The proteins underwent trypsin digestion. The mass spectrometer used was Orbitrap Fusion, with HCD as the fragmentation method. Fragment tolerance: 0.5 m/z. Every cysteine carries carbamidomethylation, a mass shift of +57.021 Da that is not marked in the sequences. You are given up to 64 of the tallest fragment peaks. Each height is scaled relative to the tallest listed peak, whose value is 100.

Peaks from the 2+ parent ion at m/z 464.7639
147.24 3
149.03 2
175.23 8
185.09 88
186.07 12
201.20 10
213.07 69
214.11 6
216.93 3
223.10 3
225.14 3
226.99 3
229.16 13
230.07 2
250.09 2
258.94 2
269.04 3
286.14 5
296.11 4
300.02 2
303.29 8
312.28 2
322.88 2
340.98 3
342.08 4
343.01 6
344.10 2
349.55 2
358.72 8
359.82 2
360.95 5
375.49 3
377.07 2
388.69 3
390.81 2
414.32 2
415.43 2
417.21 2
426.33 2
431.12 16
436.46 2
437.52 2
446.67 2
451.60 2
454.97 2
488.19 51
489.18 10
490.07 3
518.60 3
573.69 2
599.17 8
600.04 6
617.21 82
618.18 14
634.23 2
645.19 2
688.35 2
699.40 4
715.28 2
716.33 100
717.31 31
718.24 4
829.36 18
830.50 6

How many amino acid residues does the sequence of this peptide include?
Number of residues: 8.

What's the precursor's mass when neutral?
927.513 Da, the result of (m/z minus 1.00728) times 2.

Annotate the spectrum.
175.23: y1 +R; 303.29: y2 +Q; 431.12: y3 +Q; 488.19: y4 +G; 617.21: y5 +E; 716.33: y6 +V; 358.72: y6^2; 829.36: y7 +L; 213.07: b2 +VL; 312.28: b3 +V; 286.14: y2-NH3; 599.17: y5-H2O; 185.09: a2; 489.18: y4 13C; 618.18: y5 13C; 717.31: y6 13C; 830.50: y7 13C

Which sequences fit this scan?
1) VLVEGQQR [0.99]